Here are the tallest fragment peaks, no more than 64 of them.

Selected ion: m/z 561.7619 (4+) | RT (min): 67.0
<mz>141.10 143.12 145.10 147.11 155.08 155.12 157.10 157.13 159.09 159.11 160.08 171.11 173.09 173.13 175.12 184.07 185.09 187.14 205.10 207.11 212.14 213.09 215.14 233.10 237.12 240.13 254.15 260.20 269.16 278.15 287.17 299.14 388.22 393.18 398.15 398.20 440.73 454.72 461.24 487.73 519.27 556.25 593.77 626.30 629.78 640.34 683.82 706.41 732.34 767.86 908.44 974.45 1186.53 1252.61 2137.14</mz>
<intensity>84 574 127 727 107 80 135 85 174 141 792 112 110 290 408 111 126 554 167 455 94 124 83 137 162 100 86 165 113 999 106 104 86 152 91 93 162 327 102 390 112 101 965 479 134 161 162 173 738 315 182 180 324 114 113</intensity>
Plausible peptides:
- MTGSGIYAPDSPRAFHYDMK, probability 90%
Elemental formula: C99H146N26O30S2; Calculated mass: 2243.0140 Da; Mass error: +2.0 ppm; Intensity explained: 30%; Bonds covered: 9 of 19; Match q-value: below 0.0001; Taxon: Equus caballus; Order taken from the database: M1-T2, G3-Y7, S11-H16
Ion assignments: y1 at 147.11; a2 at 205.10; b2 at 233.10; y2 at 278.15; y3 at 393.18; y4 at 556.25; y10^2 at 626.30; y11^2 at 683.82; y12^2 at 732.34; y13^2 at 767.86

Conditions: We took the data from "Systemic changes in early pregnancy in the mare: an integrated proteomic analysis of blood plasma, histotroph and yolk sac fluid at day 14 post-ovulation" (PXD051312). Taxon: Equus caballus. The protease used was trypsin. Frag. method: HCD.